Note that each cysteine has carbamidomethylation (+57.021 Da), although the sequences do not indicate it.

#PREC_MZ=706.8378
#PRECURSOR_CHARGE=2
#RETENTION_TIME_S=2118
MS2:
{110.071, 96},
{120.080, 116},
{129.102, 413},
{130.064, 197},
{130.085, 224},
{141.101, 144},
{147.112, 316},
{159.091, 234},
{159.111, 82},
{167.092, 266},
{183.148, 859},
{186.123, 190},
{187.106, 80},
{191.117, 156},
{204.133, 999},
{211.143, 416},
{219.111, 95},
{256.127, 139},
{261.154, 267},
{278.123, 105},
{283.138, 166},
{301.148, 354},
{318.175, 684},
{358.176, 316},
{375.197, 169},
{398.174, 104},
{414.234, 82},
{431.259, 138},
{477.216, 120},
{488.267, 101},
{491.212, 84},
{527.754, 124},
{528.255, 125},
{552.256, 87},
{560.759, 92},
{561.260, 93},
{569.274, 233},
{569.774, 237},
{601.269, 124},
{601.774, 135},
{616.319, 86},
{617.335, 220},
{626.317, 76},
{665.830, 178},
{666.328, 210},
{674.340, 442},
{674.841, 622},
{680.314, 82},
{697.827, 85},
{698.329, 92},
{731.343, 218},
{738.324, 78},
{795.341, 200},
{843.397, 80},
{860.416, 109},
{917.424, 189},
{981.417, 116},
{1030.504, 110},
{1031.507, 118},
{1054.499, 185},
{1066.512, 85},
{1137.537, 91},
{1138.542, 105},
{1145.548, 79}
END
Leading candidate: SKGGSISGGGYGSGGGK, probability 0.60
Assigned peaks: 147.112 (y(1)) | 204.133 (y(2)) | 261.154 (y(3)) | 318.175 (y(4)) | 674.340 (b(8)) | 129.102 (y(1)-H2O) | 130.085 (y(1)-NH3) | 186.123 (y(2)-H2O) | 187.106 (y(2)-NH3) | 301.148 (y(4)-NH3) | 256.127 (b(3)-NH3) | 697.827 (prec-H2O(2+)) | 698.329 (prec-NH3(2+))

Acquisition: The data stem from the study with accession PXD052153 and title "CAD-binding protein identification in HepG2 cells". Species of origin: Homo sapiens. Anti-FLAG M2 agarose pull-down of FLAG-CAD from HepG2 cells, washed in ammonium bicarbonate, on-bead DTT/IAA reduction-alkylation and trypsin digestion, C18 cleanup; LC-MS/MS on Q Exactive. The sample: strain: HepG2; material: cell lysate; genotype: stable expression of FLAG-tagged CAD; treatment: pull-down with bait FLAG-CAD; extract: anti-FLAG M2 affinity purification, on-bead tryptic digest. Proteolytic enzyme: trypsin. Precursors were fragmented using HCD; instrument: Q Exactive.